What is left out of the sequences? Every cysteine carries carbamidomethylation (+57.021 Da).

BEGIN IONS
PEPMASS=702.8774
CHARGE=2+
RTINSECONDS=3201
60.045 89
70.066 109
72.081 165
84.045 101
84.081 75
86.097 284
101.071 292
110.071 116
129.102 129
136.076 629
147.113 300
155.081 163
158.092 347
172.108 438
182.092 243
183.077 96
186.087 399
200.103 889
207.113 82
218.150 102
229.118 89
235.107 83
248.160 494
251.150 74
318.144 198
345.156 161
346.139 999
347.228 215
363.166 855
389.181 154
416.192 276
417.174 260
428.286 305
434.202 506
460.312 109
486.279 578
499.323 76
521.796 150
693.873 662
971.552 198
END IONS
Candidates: {"QAYAPNSNVLVTK": "secure, 99%"}
PTMs: none
Error: -0.4 ppm
Intensity explained: 82%
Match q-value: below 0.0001
Neutral mass: 1403.740 Da
Residues whose order the peaks leave open: Q1-A2, P5-V9
Fragment ions:
m/z 60.045: imm(S)
m/z 70.066: imm(P)
m/z 72.081: imm(V)
m/z 84.045: imm(Q-17)
m/z 84.081: imm(K-17)
m/z 86.097: imm(L/I)
m/z 101.071: a1
m/z 129.102: y1-18
m/z 136.076: imm(Y)
m/z 147.113: y1
m/z 172.108: a2
m/z 182.092: b2-18
m/z 183.077: b2-17
m/z 200.103: b2
m/z 207.113: AY-28 internal
m/z 235.107: AY internal
m/z 248.160: y2
m/z 345.156: b3-18
m/z 346.139: b3-17
m/z 347.228: y3
m/z 363.166: b3
m/z 416.192: b4-18
m/z 417.174: b4-17
m/z 434.202: b4
m/z 460.312: y4
m/z 486.279: y9(2+)
m/z 521.796: y10(2+)
m/z 693.873: prec-18(2+)
m/z 971.552: y9

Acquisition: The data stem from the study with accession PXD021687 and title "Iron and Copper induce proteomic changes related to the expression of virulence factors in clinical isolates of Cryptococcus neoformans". Organism of origin: Cryptococcus neoformans VNI. The sample: strain: clinical isolate 2807 (VNI); material: cytoplasmic protein extract of yeast cells; medium: minimal medium. The peptides result from digestion with trypsin. Recorded on Q Exactive HF.